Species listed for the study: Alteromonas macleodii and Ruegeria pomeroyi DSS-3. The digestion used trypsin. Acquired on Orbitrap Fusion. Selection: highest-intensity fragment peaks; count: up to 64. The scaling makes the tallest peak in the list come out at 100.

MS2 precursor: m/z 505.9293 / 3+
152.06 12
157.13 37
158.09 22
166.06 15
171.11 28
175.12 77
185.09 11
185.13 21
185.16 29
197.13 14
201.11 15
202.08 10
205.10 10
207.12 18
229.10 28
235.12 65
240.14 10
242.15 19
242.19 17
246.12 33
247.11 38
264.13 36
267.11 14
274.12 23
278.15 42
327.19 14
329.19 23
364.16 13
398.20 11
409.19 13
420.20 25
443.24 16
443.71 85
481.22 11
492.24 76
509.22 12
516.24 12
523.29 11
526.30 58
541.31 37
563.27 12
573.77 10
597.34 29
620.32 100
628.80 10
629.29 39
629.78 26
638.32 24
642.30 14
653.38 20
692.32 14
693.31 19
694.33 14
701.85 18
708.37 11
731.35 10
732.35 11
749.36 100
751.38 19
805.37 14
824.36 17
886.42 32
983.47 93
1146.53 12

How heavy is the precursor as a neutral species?
Result 1514.766 Da; calc: (m/z − 1.00728) × 3.

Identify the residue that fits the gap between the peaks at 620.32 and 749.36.
They sit 129.04 apart, and that matches glutamate (E) (residue mass 129.04).

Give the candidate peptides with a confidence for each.
1) LKQYPHELSGGMR [secure]

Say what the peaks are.
158.09: y1-NH3
175.12: y1
207.12: PH-CO internal
235.12: PH internal
242.19: b2
267.11: HE internal
364.16: PHE internal
420.20: y4
443.71: y8++
492.24: y9++
573.77: y10++
620.32: y6
628.80: y11-H2O++
629.29: y11-NH3++
701.85: y12++
731.35: y7-H2O
749.36: y7
886.42: y8
983.47: y9
1146.53: y10

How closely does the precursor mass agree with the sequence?
That is an error of -0.2 ppm, since the calculated m/z is 505.9294.

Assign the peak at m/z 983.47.
m/z 983.47 corresponds to y9, i.e. the last 9 residues (PHELSGGMR), charge 1+.

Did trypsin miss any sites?
Uncut after K2; total 1.

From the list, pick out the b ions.
b2.